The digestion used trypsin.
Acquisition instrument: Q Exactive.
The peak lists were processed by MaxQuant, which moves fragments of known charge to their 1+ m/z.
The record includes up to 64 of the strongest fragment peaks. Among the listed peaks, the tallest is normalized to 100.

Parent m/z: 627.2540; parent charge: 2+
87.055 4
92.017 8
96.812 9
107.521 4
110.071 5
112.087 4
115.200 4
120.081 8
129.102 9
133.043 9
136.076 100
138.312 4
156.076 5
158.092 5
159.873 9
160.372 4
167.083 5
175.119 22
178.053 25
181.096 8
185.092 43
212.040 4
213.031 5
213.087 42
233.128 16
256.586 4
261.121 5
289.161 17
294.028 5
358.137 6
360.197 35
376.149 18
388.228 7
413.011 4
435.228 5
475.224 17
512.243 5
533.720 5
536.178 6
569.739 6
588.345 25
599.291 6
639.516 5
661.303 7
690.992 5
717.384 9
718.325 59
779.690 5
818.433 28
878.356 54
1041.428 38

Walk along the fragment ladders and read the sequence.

The precursor at m/z 627.2540, charge 2+, has a neutral mass of 1252.493 Da.

The y series is read from the C-terminus and starts from water plus a proton (19.018):
y1 175.119: +156.101 = R
y3 360.197: +185.078 = possibly A + N, or G + Q (order not shown)
y4 475.224: +115.027 = D
y5 661.303: +186.079 = W
y6 718.325: +57.022 = G
y7 878.356: +160.031 = C(+57.02)
y8 1041.428: +163.072 = Y
From the final y ion to the whole peptide (MH+): 212.07 = possibly D + P (order not shown)

Reading the b ions from the N-terminus, with a proton (1.007) as the start:
b2 213.087: +212.080 = possibly D + P (order not shown)
b3 376.149: +163.062 = Y
b4 536.178: +160.029 = C(+57.02)

The steps fix [212.080 Da]YC[+57.0215]GWD[185.078 Da]R, where a mass stands for residues that they leave open.

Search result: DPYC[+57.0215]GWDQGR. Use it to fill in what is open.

Gap 212.080 -> DP (212.080)
Gap 185.078 -> QG (185.080)
Total: 1252.493 Da calculated, 1252.493 Da from the precursor.

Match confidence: very high
What each peak is:
imm. Y 136.08
y6 718.33
y7 878.36
a2 185.09
b2 213.09
y8 1041.43
y3 360.20
y1 175.12
b3 376.15
y4 475.22
PY-CO internal 233.13
imm. C(cam) 133.04
y5 661.30
b3-H2O 358.14
y9++ 569.74
b4 536.18
y1-NH3 158.09
PY internal 261.12
imm. R-NH3 112.09